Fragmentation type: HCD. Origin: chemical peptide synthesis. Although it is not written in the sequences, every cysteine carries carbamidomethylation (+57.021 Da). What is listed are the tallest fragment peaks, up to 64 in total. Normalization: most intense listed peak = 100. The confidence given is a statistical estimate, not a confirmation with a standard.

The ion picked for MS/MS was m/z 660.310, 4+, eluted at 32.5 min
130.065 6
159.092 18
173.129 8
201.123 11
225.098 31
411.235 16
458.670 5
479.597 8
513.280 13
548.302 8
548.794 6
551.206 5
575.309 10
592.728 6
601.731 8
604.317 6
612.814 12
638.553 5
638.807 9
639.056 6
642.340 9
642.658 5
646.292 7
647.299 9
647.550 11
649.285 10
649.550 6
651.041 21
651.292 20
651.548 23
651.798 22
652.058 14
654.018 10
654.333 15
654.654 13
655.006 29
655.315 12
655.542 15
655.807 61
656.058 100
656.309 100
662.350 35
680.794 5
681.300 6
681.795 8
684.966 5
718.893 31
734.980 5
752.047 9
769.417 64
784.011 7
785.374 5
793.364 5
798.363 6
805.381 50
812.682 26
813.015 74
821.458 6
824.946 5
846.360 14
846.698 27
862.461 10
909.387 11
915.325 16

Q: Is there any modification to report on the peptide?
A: Nope.

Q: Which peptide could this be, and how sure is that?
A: SHCVDDNSWTLVEHHPHLGLER
P(correct): 0.99

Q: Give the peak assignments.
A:
W immonium	159.092
b2	225.098
y7^2	411.235
y12^3	479.597
y13^3	513.280
b9^2	551.206
y14^3	575.309
b10-H2O^2	592.728
b10^2	601.731
y15^3	604.317
y10^2	612.814
y21^4	638.553
y21^4+i	638.807
y21^4+2i	639.056
parent-H2O^4	655.807
parent-NH3^4	656.058
parent-NH3^4+i	656.309
y11^2	662.350
y12^2	718.893
y13^2	769.417
y20^3	805.381
y7	821.458
y14^2	862.461
b15^2	909.387
b8	915.325